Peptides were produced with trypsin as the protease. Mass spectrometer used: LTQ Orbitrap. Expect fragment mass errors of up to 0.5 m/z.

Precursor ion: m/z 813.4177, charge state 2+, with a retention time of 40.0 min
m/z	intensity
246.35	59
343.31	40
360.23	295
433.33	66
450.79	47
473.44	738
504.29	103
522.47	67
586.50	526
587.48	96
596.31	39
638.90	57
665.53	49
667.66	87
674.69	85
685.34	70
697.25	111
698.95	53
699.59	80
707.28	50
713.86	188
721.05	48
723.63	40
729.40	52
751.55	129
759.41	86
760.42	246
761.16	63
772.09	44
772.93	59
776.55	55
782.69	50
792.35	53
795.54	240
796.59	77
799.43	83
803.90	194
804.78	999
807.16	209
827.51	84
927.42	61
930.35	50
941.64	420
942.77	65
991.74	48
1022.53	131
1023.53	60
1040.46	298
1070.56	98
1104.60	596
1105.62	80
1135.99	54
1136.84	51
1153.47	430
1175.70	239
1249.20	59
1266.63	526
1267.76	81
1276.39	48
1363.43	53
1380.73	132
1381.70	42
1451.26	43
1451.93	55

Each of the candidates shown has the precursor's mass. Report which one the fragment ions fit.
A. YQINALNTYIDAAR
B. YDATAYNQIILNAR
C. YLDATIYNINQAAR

Candidate B, YDATAYNQIILNAR.

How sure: 99%
Peak labels:
360.23,y(3)
473.44,y(4)
586.50,y(5)
699.59,y(6)
827.51,y(7)
941.64,y(8)
1104.60,y(9)
1175.70,y(10)
638.90,y(11)²⁺
674.69,y(12)²⁺
685.34,b(6)
799.43,b(7)
927.42,b(8)
1040.46,b(9)
1153.47,b(10)
1266.63,b(11)
1380.73,b(12)
433.33,b(4)-H2O
504.29,b(5)-H2O
1022.53,b(9)-H2O
804.78,precursor-H2O²⁺
587.48,y(5) isotope
942.77,y(8) isotope
1105.62,y(9) isotope
1267.76,b(11) isotope
1381.70,b(12) isotope